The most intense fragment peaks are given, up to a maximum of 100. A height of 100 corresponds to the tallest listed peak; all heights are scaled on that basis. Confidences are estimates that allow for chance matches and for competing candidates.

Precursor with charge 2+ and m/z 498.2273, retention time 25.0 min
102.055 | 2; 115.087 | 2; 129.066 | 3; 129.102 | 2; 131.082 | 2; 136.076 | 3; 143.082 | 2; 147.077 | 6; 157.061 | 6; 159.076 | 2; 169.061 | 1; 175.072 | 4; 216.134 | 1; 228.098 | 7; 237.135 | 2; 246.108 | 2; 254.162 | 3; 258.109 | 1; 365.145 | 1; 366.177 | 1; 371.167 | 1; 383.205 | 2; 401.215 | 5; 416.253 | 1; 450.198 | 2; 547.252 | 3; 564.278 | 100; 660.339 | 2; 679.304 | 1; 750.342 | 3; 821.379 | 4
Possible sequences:
1) SSAADPREY | 99%
Chemical formula: C41H62N12O17 | Calculated mass: 994.4356 Da | Mass error: +4.5 ppm | Explained intensity: 88% | Measured neutral mass: 994.440 Da
Fragment annotation:
| m/z | ion |
|---|---|
| 102.06 | imm. E |
| 115.09 | internal AA-CO |
| 131.08 | internal SA-CO |
| 136.08 | imm. Y |
| 143.08 | internal AA |
| 147.08 | a2 |
| 157.06 | b2-H2O |
| 159.08 | internal SA |
| 175.07 | b2 |
| 228.10 | b3-H2O |
| 246.11 | b3 |
| 254.16 | internal PR |
| 258.11 | internal AAD |
| 383.21 | internal PRE |
| 450.20 | y3-NH3 |
| 547.25 | y4-NH3 |
| 564.28 | y4 |
| 679.30 | y5 |
| 750.34 | y6 |
| 821.38 | y7 |

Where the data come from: The biological source of the sample is Homo sapiens. The workflow contained no protease digestion step. MS/MS acquired on Orbitrap Fusion.